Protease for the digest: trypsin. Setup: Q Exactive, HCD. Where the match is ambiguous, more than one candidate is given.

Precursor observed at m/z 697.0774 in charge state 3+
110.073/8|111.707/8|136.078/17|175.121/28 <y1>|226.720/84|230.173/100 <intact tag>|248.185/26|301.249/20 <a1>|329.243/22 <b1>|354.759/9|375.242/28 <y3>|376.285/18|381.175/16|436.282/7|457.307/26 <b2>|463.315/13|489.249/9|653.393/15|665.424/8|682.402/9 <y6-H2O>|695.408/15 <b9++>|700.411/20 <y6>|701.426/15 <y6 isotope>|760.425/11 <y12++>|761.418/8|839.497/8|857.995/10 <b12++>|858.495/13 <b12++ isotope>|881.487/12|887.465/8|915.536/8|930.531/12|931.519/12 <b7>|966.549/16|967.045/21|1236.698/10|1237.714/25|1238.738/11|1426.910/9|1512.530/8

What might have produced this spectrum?
(+229.16)-VQISC(+57.02)GGTK(+229.16)PIDLSR, high

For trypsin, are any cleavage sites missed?
It has none.

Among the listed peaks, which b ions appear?
b1, b2, b7, b9 and b12.

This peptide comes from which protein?
Beta-galactosidase 6 (BGAL6, Q9FFN4), residues 565 to 579 (shared; other genes: 1).

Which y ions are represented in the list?
y1, y3, y6 and y12.